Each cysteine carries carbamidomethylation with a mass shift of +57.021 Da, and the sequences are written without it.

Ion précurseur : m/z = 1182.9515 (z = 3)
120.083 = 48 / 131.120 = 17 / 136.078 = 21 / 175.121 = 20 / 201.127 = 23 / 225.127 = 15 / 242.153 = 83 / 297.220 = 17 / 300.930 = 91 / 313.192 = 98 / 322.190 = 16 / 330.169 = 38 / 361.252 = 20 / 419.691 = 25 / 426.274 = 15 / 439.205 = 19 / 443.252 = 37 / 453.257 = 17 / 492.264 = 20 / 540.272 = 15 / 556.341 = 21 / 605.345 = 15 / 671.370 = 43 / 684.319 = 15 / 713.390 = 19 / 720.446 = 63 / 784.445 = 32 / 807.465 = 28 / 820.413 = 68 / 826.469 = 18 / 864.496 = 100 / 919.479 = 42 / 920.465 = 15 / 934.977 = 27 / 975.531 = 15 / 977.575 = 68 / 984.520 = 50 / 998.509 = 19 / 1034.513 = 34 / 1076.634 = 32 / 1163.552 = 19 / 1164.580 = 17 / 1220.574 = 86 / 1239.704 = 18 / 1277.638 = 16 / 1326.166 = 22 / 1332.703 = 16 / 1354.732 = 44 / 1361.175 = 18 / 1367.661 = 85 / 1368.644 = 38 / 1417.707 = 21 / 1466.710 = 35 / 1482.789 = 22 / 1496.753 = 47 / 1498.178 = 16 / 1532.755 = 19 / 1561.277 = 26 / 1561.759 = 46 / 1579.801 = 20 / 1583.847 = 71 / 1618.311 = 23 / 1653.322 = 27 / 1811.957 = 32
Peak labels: y1+ (175.121), y2+ (322.190), y8+ (820.413), y9+ (919.479), y10+ (1034.513), y11+ (1163.552), y12+ (1220.574), y13+ (1367.661), y13++ (684.319), y14+ (1466.710), y15+ (1579.801), y25++ (1361.175), y26++ (1417.707), y29++ (1561.277), y31++ (1653.322), b2+ (242.153), b3+ (313.192), b4+ (426.274), b7+ (713.390), b8+ (826.469), b17++ (934.977), b18++ (984.520), b2-NH3+ (225.127), internal-ITD (330.169), imm. F (120.083)
Match: IQAITDALATELRNDENVLVFGEDVGNNGGVFR
Certainty: 0.99
Mods: none | Calculated mass: 3545.7750 Da | Explained intensity: 44% | Bond coverage: 16 of 32 | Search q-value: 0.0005 | Protein: Alpha-ketoacid dehydrogenase subunit beta (pdhB, A0A1D2LSI4) | Location: 7-39 | Organism: Brochothrix thermosphacta | Precursor neutral mass: 3545.833 Da | Order taken from the database: I1-Q2, T5-A7, A9-N17, G26-V31

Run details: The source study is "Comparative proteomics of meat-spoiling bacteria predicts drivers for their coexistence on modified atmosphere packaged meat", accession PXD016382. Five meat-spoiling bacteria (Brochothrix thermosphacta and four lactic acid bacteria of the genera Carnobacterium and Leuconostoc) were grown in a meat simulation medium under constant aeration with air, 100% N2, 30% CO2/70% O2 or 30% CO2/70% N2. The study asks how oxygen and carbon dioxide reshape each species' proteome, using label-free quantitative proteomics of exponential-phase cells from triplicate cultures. Sample details: material: bacterial cells; medium: meat simulation medium; time: exponential growth phase. Digestion enzyme: trypsin. Precursors were fragmented using HCD; instrument: Q Exactive HF-X.